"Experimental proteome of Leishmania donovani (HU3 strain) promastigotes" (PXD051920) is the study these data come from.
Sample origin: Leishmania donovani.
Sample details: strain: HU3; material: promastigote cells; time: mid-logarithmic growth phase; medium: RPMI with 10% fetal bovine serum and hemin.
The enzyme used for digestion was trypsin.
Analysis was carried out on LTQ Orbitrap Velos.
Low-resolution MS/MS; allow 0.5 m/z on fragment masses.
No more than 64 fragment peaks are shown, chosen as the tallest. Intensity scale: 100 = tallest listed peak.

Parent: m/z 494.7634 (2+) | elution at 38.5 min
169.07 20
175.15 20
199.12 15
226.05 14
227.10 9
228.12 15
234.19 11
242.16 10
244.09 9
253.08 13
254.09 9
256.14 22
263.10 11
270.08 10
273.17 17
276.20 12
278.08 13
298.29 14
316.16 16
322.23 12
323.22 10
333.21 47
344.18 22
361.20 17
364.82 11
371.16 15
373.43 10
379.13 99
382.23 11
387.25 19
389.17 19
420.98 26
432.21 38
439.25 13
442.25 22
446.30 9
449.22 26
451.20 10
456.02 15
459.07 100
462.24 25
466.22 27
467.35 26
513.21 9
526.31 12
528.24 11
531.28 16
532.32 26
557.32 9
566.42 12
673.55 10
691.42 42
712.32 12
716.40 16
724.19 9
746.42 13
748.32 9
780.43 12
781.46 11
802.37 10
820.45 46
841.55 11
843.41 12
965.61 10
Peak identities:
b(2): 169.07
y(2): 234.19
a(3): 270.08
y(3)-NH3: 316.16
y(3): 333.21
y(4): 432.21
y(8) 2+: 459.07
y(5): 531.28
b(5): 557.32
y(6): 691.42
y(7)-H2O: 802.37
y(7): 820.45
Matches:
1. APEC[Carbamidomethyl]VVVSK (almost certain, 99%)
Mods: carbamidomethylation on C4
Mass error: +6.4 ppm
Intensity explained: 30%
Bond coverage: 7 of 8
Observed mass: 987.512 Da